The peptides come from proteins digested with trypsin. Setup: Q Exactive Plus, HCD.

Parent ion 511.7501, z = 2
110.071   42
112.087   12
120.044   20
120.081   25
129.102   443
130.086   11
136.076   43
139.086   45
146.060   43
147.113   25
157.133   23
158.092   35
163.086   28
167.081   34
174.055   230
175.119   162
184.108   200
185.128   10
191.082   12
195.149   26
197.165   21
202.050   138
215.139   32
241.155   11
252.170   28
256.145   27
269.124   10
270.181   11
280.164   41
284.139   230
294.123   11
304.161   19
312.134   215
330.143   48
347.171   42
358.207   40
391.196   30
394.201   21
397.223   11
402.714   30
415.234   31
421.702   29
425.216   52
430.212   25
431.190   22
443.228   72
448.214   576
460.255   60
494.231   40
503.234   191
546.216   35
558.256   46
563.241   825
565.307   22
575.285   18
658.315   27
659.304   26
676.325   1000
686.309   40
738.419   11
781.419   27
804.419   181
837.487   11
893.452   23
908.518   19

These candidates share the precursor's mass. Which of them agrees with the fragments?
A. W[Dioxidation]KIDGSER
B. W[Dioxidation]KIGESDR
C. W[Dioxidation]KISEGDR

Select A (W[Dioxidation]KIDGSER).

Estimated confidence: highly likely, 90%
Annotation:
y1: 175.119
y2: 304.161
y3: 391.196
y4: 448.214
y5: 563.241
y6: 676.325
y7: 804.419
y7^2: 402.714
b2: 347.171
b3: 460.255
b4: 575.285
y1-NH3: 158.092
y4-NH3: 431.190
y5-NH3: 546.216
y6-H2O: 658.315
y6-NH3: 659.304
y7-NH3^2: 394.201
b2-NH3: 330.143
b3-NH3: 443.228
b4-NH3: 558.256
a1: 191.082
precursor-NH3^2: 503.234
imm(R-NH3): 112.087